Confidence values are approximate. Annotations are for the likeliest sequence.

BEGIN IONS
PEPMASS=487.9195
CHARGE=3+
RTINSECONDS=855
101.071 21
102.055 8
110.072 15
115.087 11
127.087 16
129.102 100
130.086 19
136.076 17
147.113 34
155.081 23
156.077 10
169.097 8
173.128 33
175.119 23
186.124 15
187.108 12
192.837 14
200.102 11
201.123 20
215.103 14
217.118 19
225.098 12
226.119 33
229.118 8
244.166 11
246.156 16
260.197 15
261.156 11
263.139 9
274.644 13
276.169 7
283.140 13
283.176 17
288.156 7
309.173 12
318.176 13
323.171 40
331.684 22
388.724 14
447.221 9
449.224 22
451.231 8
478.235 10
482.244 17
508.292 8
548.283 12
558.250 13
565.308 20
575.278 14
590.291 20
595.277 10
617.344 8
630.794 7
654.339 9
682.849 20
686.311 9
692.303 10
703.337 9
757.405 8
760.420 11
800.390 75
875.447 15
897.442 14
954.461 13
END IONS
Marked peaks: 147.113: y1 +K | 261.156: y2 +N | 318.176: y3 +G | 447.221: y4 +E | 575.278: y5 +Q | 703.337: y6 +Q | 800.390: y7 +P | 897.442: y8 +P | 449.224: y8²⁺ | 954.461: y9 +G | 590.291: y11²⁺ +PQ | 654.339: y12²⁺ +K | 682.849: y13²⁺ +G | 155.081: b2 +PG | 283.176: b3 +K | 508.292: b5 +PQ | 565.308: b6 +G | 331.684: b7²⁺ +P | 129.102: y1-H2O | 130.086: y1-NH3 | 558.250: y5-NH3 | 686.311: y6-NH3 | 548.283: b6-NH3 | 274.644: b6-NH3²⁺ | 323.171: b7-NH3²⁺ | 127.087: a2 | 482.244: precursor-NH3³⁺ | 186.124: internal-GK | 226.119: internal-PQ | 283.140: internal-PQG | 451.231: internal-PPQQ | 101.071: Q immonium | 102.055: E immonium
Best hit: PGKPQGPPQQEGNK, 99%
Formula: C62H100N20O21 | Theoretical neutral mass: 1460.7372 Da | Error: -0.4 ppm | Intensity explained: 64% | Cleavages seen: 12 of 13 | Protein match: Basic salivary proline-rich protein 4 (PRB4, P10163) | Protein positions: 243-256 | Organism: Homo sapiens | Neutral mass: 1460.737 Da | Order taken from the database: P4-Q5

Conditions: The sample was obtained from Homo sapiens. The peptide ions were fragmented by HCD.